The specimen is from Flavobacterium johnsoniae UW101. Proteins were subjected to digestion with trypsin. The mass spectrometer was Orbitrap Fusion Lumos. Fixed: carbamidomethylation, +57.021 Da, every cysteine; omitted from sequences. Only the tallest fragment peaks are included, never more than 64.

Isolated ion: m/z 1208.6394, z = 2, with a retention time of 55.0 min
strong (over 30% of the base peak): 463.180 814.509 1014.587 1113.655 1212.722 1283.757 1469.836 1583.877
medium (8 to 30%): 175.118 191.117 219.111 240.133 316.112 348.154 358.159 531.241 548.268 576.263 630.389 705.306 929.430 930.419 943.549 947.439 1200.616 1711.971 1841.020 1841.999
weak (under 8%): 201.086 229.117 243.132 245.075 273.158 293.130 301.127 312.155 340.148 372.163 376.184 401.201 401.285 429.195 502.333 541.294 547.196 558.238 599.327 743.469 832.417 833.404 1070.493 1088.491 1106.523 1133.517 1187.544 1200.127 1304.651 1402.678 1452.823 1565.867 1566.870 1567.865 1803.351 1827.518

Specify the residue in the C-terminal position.
Arginine, written R.

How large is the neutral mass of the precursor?
Evaluating 2 × (m/z − 1.00728) gives 2415.264 Da.

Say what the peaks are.
y1 +R 175.118, y3 +IL 401.285, y4 +T 502.333, y5 +Q 630.389, y6 +I 743.469, y7 +A 814.509, y8 +E 943.549, y9 +A 1014.587, y10 +V 1113.655, y11 +V 1212.722, y12 +A 1283.757, y13 +W 1469.836, y14 +N 1583.877, y15 +K 1711.971, y16 +E 1841.020, b2 +FA 219.111, b3 +E 348.154, b4 +D 463.180, b5 +L 576.263, b6 +E 705.306, b7 +K 833.404, b8 +N 947.439, b9 +W 1133.517, b12 +AVV 1402.678, y13-NH3 1452.823, y14-H2O 1565.867, b8-H2O 929.430, b8-NH3 930.419, a2 191.117, a5 548.268, p-NH3++ 1200.127, int(AE) 201.086, int(DL) 229.117, int(LE) 243.132, int(ED) 245.075, int(NW) 301.127, int(AED) 316.112, int(EDL-H2O) 340.148, int(EDL) 358.159, int(NWA) 372.163, int(AEDL) 429.195, y14-H2O isotope 1566.870, y14-H2O 2nd isotope 1567.865

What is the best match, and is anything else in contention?
1. FAEDLEKNWAVVAEAIQTILR	secure

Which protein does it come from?
Adenylosuccinate lyase (Fjoh_5015, A5F9V7), residues 374 to 394.